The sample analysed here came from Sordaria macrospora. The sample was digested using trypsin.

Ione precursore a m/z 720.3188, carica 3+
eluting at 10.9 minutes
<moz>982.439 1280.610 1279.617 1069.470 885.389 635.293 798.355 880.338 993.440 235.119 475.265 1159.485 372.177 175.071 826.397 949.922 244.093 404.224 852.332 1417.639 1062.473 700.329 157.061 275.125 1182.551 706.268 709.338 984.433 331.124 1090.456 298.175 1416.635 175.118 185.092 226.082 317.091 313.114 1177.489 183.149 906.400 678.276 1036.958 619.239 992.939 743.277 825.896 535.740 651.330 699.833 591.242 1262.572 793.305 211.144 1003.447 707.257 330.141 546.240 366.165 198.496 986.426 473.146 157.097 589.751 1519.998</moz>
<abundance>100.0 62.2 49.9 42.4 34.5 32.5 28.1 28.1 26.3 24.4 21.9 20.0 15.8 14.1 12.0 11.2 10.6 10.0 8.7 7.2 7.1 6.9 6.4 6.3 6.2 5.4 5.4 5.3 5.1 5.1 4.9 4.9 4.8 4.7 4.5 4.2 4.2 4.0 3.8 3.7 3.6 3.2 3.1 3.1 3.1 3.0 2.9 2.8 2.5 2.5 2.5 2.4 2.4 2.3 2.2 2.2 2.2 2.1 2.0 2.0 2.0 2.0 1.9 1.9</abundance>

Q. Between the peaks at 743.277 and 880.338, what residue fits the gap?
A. The spacing of 137.061 matches histidine (H), whose residue mass is 137.059.

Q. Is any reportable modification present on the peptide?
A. Yes, modified as follows: carbamidomethylation on C5 and carbamidomethylation on C15.

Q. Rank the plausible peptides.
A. SSSSC(+57.02)PHHPLSPSYC(+57.02)AGTAR
Est. probability: 0.99

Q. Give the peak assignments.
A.
b2-H2O 157.061
internal-SP-CO 157.097
b2 175.071
y1 175.118
internal-PL-CO 183.149
internal-SP 185.092
internal-PL 211.144
internal-PH 235.119
b3-H2O 244.093
internal-HH 275.125
internal-PLS 298.175
b4-H2O 331.124
internal-PHH 372.177
y4 404.224
y5 475.265
y6 635.293
y13-H2O^2 699.833
y13-NH3^2 700.329
b7 743.277
y7 798.355
y15^2 825.896
b8 880.338
y8 885.389
y9 982.439
y18-NH3^2 984.433
y18^2 992.939
a10 1062.473
y10 1069.470
b10 1090.456
b11-H2O 1159.485
b11 1177.489
y11 1182.551
y12-NH3 1262.572
y12 1279.617
y12 isotope 1280.610

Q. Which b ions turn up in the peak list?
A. b2, b7, b8, b10 and b11.

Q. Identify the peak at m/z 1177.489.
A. What appears at m/z 1177.489 is b11, namely the first 11 residues (SSSSCPHHPLS), charge 1+.

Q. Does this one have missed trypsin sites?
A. None.

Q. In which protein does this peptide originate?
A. TNT domain-containing protein (SMACR_01206, A0A8S8ZUK3), residues 44 to 63.